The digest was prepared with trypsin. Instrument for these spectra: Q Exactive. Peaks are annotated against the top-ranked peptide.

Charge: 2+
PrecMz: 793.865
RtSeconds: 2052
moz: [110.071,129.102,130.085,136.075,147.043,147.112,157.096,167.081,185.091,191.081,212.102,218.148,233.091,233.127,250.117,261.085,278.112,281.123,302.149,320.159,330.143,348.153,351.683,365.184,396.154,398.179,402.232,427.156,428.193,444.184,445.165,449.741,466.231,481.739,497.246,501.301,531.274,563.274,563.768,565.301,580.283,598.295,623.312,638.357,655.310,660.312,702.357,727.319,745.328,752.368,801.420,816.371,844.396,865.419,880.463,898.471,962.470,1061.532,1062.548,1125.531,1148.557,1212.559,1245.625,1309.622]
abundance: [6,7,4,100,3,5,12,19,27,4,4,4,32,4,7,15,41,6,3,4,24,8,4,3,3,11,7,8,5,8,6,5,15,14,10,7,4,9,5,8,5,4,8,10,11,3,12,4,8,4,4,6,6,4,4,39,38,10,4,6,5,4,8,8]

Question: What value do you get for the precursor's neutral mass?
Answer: That works out to 1585.715 Da: (m/z − 1.00728) × 2.

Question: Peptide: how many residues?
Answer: Number of residues: 13.

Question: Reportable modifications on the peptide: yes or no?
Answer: Yes. What should be reported: oxidation on M11.

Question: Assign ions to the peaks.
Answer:
| m/z | ion |
|---|---|
| 136.075 | immonium Y |
| 278.112 | b2 |
| 898.471 | y8-CH4SO |
| 962.470 | y8 |
| 185.091 | internal PS |
| 167.081 | internal PS-H2O |
| 261.085 | b2-NH3 |
| 466.231 | y4 |
| 481.739 | y8++ |
| 702.357 | y6 |
| 157.096 | internal PS-CO |
| 655.310 | y11++ |
| 398.179 | internal PYH |
| 638.357 | y6-CH4SO |
| 1061.532 | y9-CH4SO |
| 497.246 | internal PYHV |
| 563.274 | y9++ |
| 1245.625 | y11-CH4SO |
| 444.184 | b4-H2O |
| 565.301 | y5 |
| 623.312 | y11-CH4SO++ |
| 348.153 | y3-NH3 |
| 745.328 | internal PSYPYH |
| 1309.622 | y11 |
| 402.232 | y4-CH4SO |
| 501.301 | y5-CH4SO |
| 250.117 | a2 |
| 129.102 | y1-H2O |
| 110.071 | immonium H |
| 1125.531 | y9 |
| 445.165 | b4-NH3 |
| 147.112 | y1 |
| 449.741 | y8-CH4SO++ |
| 218.148 | y2 |
| 865.419 | y7 |
| 531.274 | y9-CH4SO++ |
| 1212.559 | y10 |
| 212.102 | internal NP |
| 801.420 | y7-CH4SO |
| 598.295 | internal PYHVT |
| 351.683 | y6++ |
| 130.085 | y1-NH3 |
| 365.184 | y3 |

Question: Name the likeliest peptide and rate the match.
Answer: YNPSYPYHVTM[+15.9949]AK
Estimated confidence: 0.99

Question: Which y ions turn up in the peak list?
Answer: y1, y2, y3, y4, y5, y6, y7, y8, y9, y10 and y11.

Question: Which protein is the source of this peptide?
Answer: Putative Nitrite oxidoreductase, alpha subunit (NITMOv2_4033, A0A0K2GIJ5), residues 1003 to 1015; number of other genes with the same peptide: 2.